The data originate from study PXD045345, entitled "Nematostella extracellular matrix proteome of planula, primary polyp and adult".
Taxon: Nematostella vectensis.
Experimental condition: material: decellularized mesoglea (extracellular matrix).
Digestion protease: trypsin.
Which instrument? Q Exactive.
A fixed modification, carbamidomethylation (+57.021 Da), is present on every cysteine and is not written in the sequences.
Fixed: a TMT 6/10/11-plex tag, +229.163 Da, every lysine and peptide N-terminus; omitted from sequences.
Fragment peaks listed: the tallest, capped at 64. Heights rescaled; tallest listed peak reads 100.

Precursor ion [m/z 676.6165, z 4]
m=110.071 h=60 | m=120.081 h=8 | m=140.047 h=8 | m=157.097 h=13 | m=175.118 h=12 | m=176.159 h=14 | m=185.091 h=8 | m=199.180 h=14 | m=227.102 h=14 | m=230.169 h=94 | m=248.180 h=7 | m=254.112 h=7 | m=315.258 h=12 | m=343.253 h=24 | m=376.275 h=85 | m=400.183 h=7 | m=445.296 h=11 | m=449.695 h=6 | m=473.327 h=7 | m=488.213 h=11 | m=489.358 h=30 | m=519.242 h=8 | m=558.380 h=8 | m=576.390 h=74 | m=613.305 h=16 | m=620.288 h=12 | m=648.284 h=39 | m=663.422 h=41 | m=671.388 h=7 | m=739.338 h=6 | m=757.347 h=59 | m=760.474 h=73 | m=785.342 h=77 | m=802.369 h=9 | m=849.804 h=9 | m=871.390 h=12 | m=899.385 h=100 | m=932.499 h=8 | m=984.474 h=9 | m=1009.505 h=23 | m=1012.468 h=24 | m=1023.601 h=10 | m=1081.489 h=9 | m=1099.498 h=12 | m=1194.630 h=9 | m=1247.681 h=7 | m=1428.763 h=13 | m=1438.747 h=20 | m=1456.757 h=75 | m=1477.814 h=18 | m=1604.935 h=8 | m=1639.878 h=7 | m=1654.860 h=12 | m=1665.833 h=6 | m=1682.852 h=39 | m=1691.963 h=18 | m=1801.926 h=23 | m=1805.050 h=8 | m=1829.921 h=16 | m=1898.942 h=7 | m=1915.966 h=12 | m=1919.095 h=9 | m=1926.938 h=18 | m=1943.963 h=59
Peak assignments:
* 376.275 = y1
* 489.358 = y2
* 576.390 = y3
* 663.422 = y4
* 760.474 = y5
* 1247.681 = y9
* 1604.935 = y10
* 1691.963 = y11
* 1805.050 = y12
* 1919.095 = y13
* 519.242 = b2
* 648.284 = b3
* 785.342 = b4
* 899.385 = b5
* 1012.468 = b6
* 1099.498 = b7
* 1456.757 = b8
* 1682.852 = b10
* 1829.921 = b11
* 1943.963 = b12
* 558.380 = y3-H2O
* 1081.489 = b7-H2O
* 1438.747 = b8-H2O
* 1665.833 = b10-NH3
* 1926.938 = b12-NH3
* 620.288 = a3
* 757.347 = a4
* 871.390 = a5
* 984.474 = a6
* 1428.763 = a8
* 1654.860 = a10
* 1801.926 = a11
* 1915.966 = a12
* 157.097 = internal PS-CO
* 185.091 = internal PS
* 227.102 = internal PE
* 445.296 = internal SK
* 488.213 = internal PEFN
* 671.388 = internal SKPE
* 110.071 = imm H
* 120.081 = imm F
* 230.169 = whole tag
First choice: ECEHNLSKPEFNPSSIK (0.99)
Molecular formula: C110[13C]12H194N27[15N]3O36S | Theoretical neutral mass: 2702.4306 Da | Precursor mass error: +2.3 ppm | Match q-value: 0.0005 | Source protein: Dynactin subunit 4 (NEMVEDRAFT_v1g128647, A7SR94) | Residues: 325-341 | Observed mass: 2702.437 Da